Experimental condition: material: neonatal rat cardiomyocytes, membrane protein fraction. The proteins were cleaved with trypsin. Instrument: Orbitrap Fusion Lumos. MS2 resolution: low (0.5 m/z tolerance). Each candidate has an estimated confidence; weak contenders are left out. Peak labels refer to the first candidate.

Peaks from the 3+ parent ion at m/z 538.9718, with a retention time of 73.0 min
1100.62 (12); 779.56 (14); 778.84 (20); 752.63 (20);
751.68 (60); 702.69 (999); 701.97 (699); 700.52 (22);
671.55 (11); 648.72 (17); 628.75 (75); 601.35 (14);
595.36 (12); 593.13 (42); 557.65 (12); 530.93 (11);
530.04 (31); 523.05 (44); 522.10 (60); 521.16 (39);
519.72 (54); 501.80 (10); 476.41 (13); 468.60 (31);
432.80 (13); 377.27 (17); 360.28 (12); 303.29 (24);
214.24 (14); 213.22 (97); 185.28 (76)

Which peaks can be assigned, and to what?
185.28 → a2
213.22 → b2
303.29 → y2
360.28 → b3
468.60 → y12³⁺
593.13 → y10²⁺
628.75 → y11²⁺
701.97 → y12²⁺
751.68 → y13²⁺
1100.62 → b10

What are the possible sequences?
  IVFAADALLWPDKR 0.99

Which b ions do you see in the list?
b2, b3 and b10.

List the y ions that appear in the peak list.
y2, y10, y11, y12 and y13.

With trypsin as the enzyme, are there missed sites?
1, C-terminal to K13.

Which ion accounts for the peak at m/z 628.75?
The ion y11²⁺ gives the peak at m/z 628.75; it corresponds to the last 11 residues (AADALLWPDKR), charge 2+.